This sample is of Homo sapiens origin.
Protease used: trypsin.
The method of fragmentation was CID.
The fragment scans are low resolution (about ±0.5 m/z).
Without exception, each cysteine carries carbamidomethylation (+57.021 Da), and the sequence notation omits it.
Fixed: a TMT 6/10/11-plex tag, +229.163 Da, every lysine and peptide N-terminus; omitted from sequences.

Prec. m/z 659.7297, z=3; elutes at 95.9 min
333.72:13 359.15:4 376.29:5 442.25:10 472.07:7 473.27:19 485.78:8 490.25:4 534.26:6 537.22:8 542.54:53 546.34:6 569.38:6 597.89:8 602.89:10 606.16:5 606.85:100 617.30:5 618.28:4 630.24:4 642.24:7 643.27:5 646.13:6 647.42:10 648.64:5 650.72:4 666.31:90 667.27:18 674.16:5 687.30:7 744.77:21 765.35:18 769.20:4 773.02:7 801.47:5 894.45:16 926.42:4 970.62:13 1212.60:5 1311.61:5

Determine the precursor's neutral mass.
The calculation (m/z − 1.00728) × 3 returns 1976.167 Da.

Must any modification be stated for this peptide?
Nope.

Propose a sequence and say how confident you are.
LVTSGPWLEVPPIALR [0.99]

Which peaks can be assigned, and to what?
606.85: b9++, 666.31: y6+, 542.54: b8++, 744.77: b12-H2O++ or b12-NH3++, 667.27: y6+ isotope, 765.35: y7+, 894.45: y8+, 970.62: b7+, 333.72: y6++, 647.42: b10-H2O++, 442.25: b2+, 485.78: b7++, 687.30: b5+, 569.38: y5+, 674.16: y12++, 1311.61: b10+, 1212.60: b9+, 630.24: b4+, 359.15: y3+

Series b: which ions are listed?
b2, b4, b5, b7, b8, b9 and b10.